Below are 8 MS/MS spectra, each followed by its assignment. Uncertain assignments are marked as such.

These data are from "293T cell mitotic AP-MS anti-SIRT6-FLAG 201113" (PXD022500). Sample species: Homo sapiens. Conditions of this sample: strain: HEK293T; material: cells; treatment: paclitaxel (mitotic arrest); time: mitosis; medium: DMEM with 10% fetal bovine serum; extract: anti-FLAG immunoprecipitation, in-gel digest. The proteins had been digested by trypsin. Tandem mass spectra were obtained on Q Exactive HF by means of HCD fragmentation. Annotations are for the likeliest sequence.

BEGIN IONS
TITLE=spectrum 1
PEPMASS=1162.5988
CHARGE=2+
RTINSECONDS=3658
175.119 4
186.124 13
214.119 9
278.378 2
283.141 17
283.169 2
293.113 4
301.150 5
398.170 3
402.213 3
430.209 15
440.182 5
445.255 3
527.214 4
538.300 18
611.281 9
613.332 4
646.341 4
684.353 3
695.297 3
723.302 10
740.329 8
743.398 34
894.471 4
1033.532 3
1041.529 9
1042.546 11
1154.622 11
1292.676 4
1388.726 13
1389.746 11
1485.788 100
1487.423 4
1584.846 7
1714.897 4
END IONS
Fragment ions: {"1485.79": "y13", "743.40": "y13^2", "538.30": "y4", "283.14": "b3-H2O", "430.21": "b4-H2O", "186.12": "a2", "1388.73": "y12", "1154.62": "y10", "1041.53": "y9", "214.12": "b2", "611.28": "b5", "740.33": "b6", "1584.85": "y14", "301.15": "b3", "440.18": "FYE internal", "293.11": "YE internal", "527.21": "SFYE internal", "175.12": "y1", "894.47": "y8", "646.34": "y11^2", "398.17": "SFY internal", "445.26": "PPHL internal"}
First choice: [Carbamidomethyl]-GVSFYEVPPHLFAVADTVYR (35%)

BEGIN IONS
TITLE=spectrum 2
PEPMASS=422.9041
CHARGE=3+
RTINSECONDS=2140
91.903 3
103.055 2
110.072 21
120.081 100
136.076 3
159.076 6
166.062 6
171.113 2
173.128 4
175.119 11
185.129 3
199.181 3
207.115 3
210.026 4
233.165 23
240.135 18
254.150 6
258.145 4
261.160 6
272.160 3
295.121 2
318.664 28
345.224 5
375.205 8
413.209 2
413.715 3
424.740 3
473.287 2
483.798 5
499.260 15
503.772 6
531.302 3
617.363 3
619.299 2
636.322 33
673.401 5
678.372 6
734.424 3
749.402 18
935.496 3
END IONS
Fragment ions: {"120.08": "imm. F", "636.32": "y6", "318.66": "y6^2", "233.17": "a2", "110.07": "imm. H", "749.40": "y7", "240.14": "ASV-H2O internal", "499.26": "y5", "175.12": "y1", "375.21": "y7^2", "261.16": "b2", "503.77": "y10^2", "254.15": "LAS-H2O internal", "159.08": "AS internal", "345.22": "y3", "258.15": "ASV internal", "272.16": "LAS internal", "935.50": "y9", "185.13": "LA internal", "424.74": "y8^2", "171.11": "GL internal", "619.30": "y6-NH3"}
First choice: FLASVLHN[Ammonia-loss]GLGR (75%)

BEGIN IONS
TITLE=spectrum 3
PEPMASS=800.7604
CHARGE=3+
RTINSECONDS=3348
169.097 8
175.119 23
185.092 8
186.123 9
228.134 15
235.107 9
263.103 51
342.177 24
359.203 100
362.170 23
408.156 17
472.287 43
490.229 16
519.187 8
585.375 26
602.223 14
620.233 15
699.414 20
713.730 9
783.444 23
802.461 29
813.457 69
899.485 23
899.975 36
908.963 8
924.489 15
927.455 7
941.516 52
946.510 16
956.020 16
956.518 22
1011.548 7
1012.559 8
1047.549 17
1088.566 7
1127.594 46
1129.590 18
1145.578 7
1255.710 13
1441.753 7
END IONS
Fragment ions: {"359.20": "y3", "813.46": "y7", "941.52": "y8", "263.10": "b2", "1127.59": "y9", "472.29": "y4", "585.38": "y5", "342.18": "y3-NH3", "899.49": "y14^2", "175.12": "y1", "362.17": "b3", "956.52": "y15^2 13C", "699.41": "y6", "490.23": "b4", "956.02": "y15^2", "228.13": "y4-NH3^2", "924.49": "y8-NH3", "235.11": "a2", "185.09": "PS internal", "1011.55": "y16-NH3^2", "1145.58": "b9", "1441.75": "y11"}
First choice: FDVQLKDLE[Carbamidomethyl]KWQNNLLPSR (30%); or FDVQLKDLEK[Carbamidomethyl]WQNNLLPSR (15%); or FDVQLK[Carbamidomethyl]DLEKWQNNLLPSR (15%); or FDVQLKD[Carbamidomethyl]LEKWQNNLLPSR (10%)
Too few site-determining ions to place the modification firmly.

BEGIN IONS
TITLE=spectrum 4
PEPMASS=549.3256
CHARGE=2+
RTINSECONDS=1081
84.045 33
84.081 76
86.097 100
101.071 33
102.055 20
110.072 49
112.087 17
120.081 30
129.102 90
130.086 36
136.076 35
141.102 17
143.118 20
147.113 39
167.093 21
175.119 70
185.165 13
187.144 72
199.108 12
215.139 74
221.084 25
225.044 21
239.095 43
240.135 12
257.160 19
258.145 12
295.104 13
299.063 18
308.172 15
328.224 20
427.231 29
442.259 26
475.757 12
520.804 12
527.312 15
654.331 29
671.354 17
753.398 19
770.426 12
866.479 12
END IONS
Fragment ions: {"86.10": "imm. L/I", "215.14": "b2", "187.14": "a2", "175.12": "y1", "654.33": "y5-NH3", "442.26": "y7^2", "328.22": "b3", "753.40": "y6-NH3", "112.09": "imm. R-NH3", "671.35": "y5", "866.48": "y7-NH3", "770.43": "y6"}
First choice: TLLVAD[Carbamidomethyl]PRR (70%)

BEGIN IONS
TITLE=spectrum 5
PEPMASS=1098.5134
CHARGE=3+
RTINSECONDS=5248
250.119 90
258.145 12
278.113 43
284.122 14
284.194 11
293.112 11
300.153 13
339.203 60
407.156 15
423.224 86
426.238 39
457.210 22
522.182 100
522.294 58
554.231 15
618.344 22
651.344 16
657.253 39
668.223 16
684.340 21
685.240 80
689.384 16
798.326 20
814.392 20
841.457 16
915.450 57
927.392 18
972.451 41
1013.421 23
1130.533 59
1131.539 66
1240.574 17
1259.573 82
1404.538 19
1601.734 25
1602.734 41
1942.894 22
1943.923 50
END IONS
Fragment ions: {"522.18": "b4", "250.12": "a2", "423.22": "y3", "1259.57": "y10", "685.24": "b5", "1131.54": "y9 13C", "339.20": "PLQ internal", "1130.53": "y9", "522.29": "y4", "915.45": "y7", "278.11": "b2", "1602.73": "y13 13C", "657.25": "a5", "1601.73": "y13", "1013.42": "b8", "1942.89": "y16", "457.21": "PLMD internal", "684.34": "PLMDNL internal", "798.33": "b6", "814.39": "y6", "651.34": "y5", "407.16": "b3", "258.15": "y2-H2O", "293.11": "YE internal"}
First choice: [Carbamidomethyl]-GYEDYLQSPLQPLMDNLESQTYEVFEK (70%)

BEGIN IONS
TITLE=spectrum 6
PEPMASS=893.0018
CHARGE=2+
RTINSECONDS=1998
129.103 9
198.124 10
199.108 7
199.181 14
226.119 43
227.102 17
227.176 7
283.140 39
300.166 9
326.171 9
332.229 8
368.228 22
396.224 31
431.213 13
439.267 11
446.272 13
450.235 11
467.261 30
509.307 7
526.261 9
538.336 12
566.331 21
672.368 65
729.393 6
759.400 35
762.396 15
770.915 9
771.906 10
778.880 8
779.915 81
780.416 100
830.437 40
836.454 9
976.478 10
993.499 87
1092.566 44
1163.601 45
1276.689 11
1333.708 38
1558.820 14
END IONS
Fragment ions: {"780.42": "y14^2 13C", "993.50": "y8", "779.92": "y14^2", "672.37": "y5", "1163.60": "y10", "1092.57": "y9", "226.12": "PQ internal", "830.44": "y7", "283.14": "PQG internal", "1333.71": "y12", "759.40": "y6", "396.22": "LPQG internal", "467.26": "PQGLA internal", "566.33": "PQGLAV internal", "227.10": "PE internal", "199.18": "a2", "1558.82": "y14", "446.27": "y3", "1276.69": "y11", "976.48": "y8-NH3", "198.12": "PQ-CO internal", "129.10": "y1-H2O", "770.92": "y14-H2O^2", "300.17": "NK[Carbamidomethyl] internal", "836.45": "y15^2", "526.26": "PENK[Carbamidomethyl] internal", "332.23": "y2", "227.18": "b2", "199.11": "PE-CO internal", "509.31": "b5"}
First choice: LLPQGLAVYASPENK[Carbamidomethyl]K (75%)

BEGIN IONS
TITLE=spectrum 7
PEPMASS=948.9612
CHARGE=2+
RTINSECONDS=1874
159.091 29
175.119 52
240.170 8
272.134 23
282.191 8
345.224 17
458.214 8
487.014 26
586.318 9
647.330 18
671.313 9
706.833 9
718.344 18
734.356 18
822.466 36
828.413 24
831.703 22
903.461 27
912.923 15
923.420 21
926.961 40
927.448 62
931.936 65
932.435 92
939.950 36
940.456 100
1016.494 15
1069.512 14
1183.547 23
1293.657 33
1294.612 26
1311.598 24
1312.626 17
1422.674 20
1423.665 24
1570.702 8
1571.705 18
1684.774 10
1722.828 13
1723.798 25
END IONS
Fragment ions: {"940.46": "p-NH3^2", "175.12": "y1", "939.95": "p-H2O^2", "159.09": "imm. W", "1311.60": "y11", "828.41": "b6", "1423.67": "b12 13C", "272.13": "y2-NH3", "1183.55": "y10", "1422.67": "b12", "647.33": "y5", "734.36": "y6", "1016.49": "b8", "1069.51": "y9", "1722.83": "b14", "586.32": "b4", "1570.70": "y13", "458.21": "y3-NH3"}
First choice: [Carbamidomethyl]-RIC[Carbamidomethyl]VQNSTFSATWNR (65%)

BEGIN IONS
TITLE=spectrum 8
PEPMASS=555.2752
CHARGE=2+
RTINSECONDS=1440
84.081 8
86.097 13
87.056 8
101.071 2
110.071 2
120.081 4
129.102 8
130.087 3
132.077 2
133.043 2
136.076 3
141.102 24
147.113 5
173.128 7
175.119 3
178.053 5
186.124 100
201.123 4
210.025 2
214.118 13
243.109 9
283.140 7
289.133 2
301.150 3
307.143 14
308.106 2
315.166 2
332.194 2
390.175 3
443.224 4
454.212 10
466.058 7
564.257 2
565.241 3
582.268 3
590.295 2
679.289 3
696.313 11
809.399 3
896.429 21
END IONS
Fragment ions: {"186.12": "a2", "896.43": "y7", "307.14": "y2", "86.10": "imm. L/I", "214.12": "b2", "696.31": "y5", "454.21": "y3", "243.11": "NQ internal", "84.08": "imm. K-NH3", "87.06": "a1", "129.10": "y1-H2O", "173.13": "SI-CO internal", "283.14": "b3-H2O", "147.11": "y1", "120.08": "imm. F", "201.12": "SI internal", "443.22": "SINQ internal", "130.09": "y1-NH3", "301.15": "b3", "582.27": "y4", "565.24": "y4-NH3", "679.29": "y5-NH3", "809.40": "y6", "390.18": "NQF internal", "308.11": "FC[Carbamidomethyl] internal", "315.17": "SIN internal", "289.13": "y2-H2O", "133.04": "imm. C(cam)", "564.26": "y4-H2O", "101.07": "imm. Q"}
First choice: [Carbamidomethyl]-GVSINQFC[Carbamidomethyl]K (70%)